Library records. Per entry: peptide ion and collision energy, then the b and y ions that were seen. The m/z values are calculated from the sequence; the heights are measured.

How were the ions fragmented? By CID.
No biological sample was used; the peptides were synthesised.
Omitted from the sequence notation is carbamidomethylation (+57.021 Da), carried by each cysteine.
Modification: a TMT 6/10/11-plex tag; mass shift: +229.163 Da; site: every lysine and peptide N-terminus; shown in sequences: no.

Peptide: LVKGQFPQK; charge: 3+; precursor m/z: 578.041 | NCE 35
	601.387 | 999 y3
	566.368 | 977 b6++
	492.834 | 803 b5++
	695.435 | 434 y8++
	376.276 | 369 y1
	645.900 | 348 y7++
	748.456 | 304 y4
	678.924 | 217 b8++
	343.254 | 152 b1
	400.294 | 130 b3++
	504.334 | 130 y2
	301.197 | 109 y3++
	428.805 | 109 b4++
	442.323 | 109 b2
	933.536 | 109 y6
	1131.729 | 87 b6
	984.661 | 65 b5
	374.731 | 43 y4++
	614.895 | 22 b7++
	799.581 | 22 b3
	856.602 | 22 b4

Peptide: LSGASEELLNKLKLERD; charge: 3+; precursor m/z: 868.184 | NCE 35
	1130.649 | 999 y16++
	1157.203 | 529 b15++
	850.545 | 411 y10++
	800.969 | 294 b11++
	903.462 | 294 b7
	737.461 | 235 y8++
	774.419 | 235 b6
	857.511 | 235 b12++
	915.067 | 235 y11++
	1129.630 | 235 b9
	1016.546 | 176 b8
	1023.104 | 176 y13++
	1087.133 | 176 y15++
	343.254 | 118 b1
	532.273 | 118 y4
	558.345 | 118 b4
	680.440 | 118 y7++
	794.003 | 118 y9++
	889.530 | 118 y5
	1002.615 | 118 y6
	1036.140 | 118 b13++
	1058.623 | 118 y14++
	1092.682 | 118 b14++
	290.146 | 59 y2
	430.286 | 59 b2
	645.377 | 59 b5

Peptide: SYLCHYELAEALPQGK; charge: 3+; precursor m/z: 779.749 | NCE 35
	658.409 | 999 y4
	840.419 | 769 b12++
	783.877 | 719 b11++
	748.358 | 609 b10++
	683.837 | 260 b9++
	591.776 | 200 b7++
	648.318 | 190 b8++
	771.493 | 110 y5
	842.530 | 80 y6
	376.276 | 70 y1
	753.380 | 70 b4
	527.255 | 60 b6++
	593.350 | 60 b3
	433.297 | 50 y2
	329.708 | 40 y4++
	561.356 | 40 y3
	890.439 | 40 b5
	971.572 | 40 y7
	1042.609 | 40 y8
	724.403 | 30 y11++
	981.485 | 30 b15++
	1182.545 | 30 b7
	386.250 | 20 y5++
	445.723 | 20 b5++
	578.350 | 20 y9++
	888.945 | 20 b13++
	952.974 | 20 b14++
	1053.503 | 20 b6
	1679.830 | 20 b12
	317.202 | 10 b1
	1295.629 | 10 b8

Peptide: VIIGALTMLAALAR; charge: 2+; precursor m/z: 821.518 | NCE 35
	1087.629 | 999 y11
	1200.713 | 699 y12
	1313.797 | 629 y13
	442.323 | 539 b2
	329.239 | 370 b1
	555.407 | 320 b3
	683.465 | 220 b5
	846.487 | 210 y8
	959.571 | 210 y9
	1030.608 | 180 y10
	612.428 | 170 b4
	796.549 | 160 b6
	897.597 | 140 b7
	1141.722 | 100 b9
	745.439 | 90 y7
	1212.759 | 80 b10
	1283.796 | 70 b11
	614.398 | 60 y6
	501.314 | 50 y5
	1028.638 | 50 b8
	430.277 | 40 y4
	1467.917 | 30 b13
	1396.880 | 20 b12
	359.240 | 10 y3
	600.860 | 10 y12++
	657.402 | 10 y13++

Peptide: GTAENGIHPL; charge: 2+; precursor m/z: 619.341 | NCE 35
	505.267 | 999 b8++
	872.468 | 629 b7
	1009.526 | 260 b8
	759.383 | 120 b6
	229.155 | 110 y2
	588.319 | 80 b4
	366.214 | 50 y3
	553.793 | 40 b9++
	650.362 | 30 y6
	702.362 | 20 b5
	459.276 | 10 b3
	536.319 | 10 y5
	850.442 | 10 y8

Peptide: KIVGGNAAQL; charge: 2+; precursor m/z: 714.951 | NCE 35
	649.403 | 999 b9++
	585.374 | 529 b8++
	549.855 | 410 b7++
	514.337 | 180 b6++
	1169.741 | 170 b8
	799.581 | 100 b3
	1098.703 | 70 b7
	587.428 | 60 b1
	700.512 | 50 b2
	1027.666 | 40 b6
	856.602 | 30 b4
	260.160 | 20 y2
	457.315 | 20 b5++
	913.624 | 20 b5
	630.321 | 10 y7
	729.389 | 10 y8

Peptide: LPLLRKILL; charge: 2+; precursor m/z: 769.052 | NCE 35
	1194.850 | 999 y8
	646.963 | 969 b7++
	703.505 | 859 b8++
	343.254 | 400 b1
	597.929 | 350 y8++
	590.421 | 300 b6++
	715.528 | 130 y4
	666.475 | 60 b4
	553.391 | 50 b3
	822.576 | 50 b5
	871.629 | 50 y5
	440.307 | 30 b2
	984.713 | 30 y6
	358.270 | 20 y3
	411.792 | 20 b5++
	1097.797 | 20 y7
	492.860 | 10 y6++
	1179.834 | 10 b6
	1292.918 | 10 b7

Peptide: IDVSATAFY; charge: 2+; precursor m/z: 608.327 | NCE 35
	887.504 | 999 b7
	329.150 | 418 y2
	400.187 | 91 y3
	816.466 | 91 b6
	1034.572 | 91 b8
	557.350 | 73 b3
	501.234 | 55 y4
	572.271 | 55 y5
	715.419 | 55 b5
	182.081 | 36 y1
	458.281 | 36 b2
	644.382 | 18 b4
	659.304 | 18 y6